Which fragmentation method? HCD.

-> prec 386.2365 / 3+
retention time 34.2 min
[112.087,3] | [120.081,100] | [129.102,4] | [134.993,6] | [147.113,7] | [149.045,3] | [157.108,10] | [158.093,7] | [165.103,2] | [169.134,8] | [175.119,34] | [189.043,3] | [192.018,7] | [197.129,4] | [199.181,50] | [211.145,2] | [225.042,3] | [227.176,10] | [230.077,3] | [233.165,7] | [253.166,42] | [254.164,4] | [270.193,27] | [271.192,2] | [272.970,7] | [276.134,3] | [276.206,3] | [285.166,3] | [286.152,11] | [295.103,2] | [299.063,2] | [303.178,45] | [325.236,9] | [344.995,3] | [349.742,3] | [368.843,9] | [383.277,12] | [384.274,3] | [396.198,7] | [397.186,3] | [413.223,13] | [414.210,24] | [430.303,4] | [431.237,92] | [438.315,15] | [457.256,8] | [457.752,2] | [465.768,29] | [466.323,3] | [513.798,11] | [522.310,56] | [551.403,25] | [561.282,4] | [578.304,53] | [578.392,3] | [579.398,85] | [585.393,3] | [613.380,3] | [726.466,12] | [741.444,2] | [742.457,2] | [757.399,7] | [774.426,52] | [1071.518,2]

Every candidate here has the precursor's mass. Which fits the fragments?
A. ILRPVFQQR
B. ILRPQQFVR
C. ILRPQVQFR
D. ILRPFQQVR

Pick A, ILRPVFQQR.

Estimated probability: 99%
Peaks accounted for: 112.087 R-NH3 immonium | 120.081 F immonium | 157.108 y1-H2O+ | 158.093 y1-NH3+ | 169.134 int PV-CO | 175.119 y1+ | 197.129 int PV | 199.181 a2+ | 227.176 b2+ | 270.193 int LR | 276.134 int FQ | 285.166 y2-H2O+ | 286.152 y2-NH3+ | 303.178 y2+ | 383.277 b3+ | 413.223 y3-H2O+ | 414.210 y3-NH3+ | 431.237 y3+ | 457.256 y7-NH3++ | 465.768 y7++ | 513.798 y8-NH3++ | 522.310 y8++ | 551.403 a5+ | 561.282 y4-NH3+ | 578.304 y4+ | 579.398 b5+ | 726.466 b6+ | 757.399 y6-NH3+ | 774.426 y6+